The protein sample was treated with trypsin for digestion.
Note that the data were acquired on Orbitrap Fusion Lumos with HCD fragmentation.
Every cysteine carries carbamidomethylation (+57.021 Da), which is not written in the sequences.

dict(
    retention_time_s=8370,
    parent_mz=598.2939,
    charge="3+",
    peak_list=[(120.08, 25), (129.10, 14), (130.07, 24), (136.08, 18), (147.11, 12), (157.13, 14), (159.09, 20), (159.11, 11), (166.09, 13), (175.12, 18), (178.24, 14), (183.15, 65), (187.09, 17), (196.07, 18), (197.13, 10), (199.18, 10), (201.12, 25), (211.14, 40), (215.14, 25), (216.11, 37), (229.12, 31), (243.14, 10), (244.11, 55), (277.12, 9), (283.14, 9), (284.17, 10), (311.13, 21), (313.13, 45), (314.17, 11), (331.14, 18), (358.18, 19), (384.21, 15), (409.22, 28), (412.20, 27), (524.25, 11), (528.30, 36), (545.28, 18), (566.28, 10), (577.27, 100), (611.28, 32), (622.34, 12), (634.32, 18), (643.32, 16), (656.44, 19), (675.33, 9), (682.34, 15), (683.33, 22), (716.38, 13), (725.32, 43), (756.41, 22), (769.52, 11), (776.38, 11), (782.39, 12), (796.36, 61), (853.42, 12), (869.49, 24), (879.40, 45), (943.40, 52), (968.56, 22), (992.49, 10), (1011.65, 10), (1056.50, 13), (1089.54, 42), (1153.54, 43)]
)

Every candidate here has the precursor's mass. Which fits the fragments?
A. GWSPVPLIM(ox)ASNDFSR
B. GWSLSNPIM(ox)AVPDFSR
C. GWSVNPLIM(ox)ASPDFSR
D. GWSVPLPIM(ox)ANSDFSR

D, that is, GWSVPLPIM(ox)ANSDFSR. How many b and y ions match? 9 for A, 6 for B, 6 for C and 12 for D.

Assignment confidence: confident
Identified fragments: 120.08 [imm. F], 159.09 [imm. W], 175.12 [y1], 183.15 [PL-CO internal], 197.13 [VP internal], 211.14 [PL internal], 216.11 [a2], 244.11 [b2], 313.13 [b3-H2O], 331.14 [b3], 358.18 [PIM(ox) internal], 409.22 [y3], 412.20 [b4-H2O], 524.25 [y4], 545.28 [y10-CH4SO²⁺], 577.27 [y10²⁺], 611.28 [y5], 622.34 [b6-H2O], 682.34 [y12²⁺], 725.32 [y6], 796.36 [y7], 879.40 [y8-CH4SO], 943.40 [y8], 1089.54 [y10-CH4SO], 1153.54 [y10]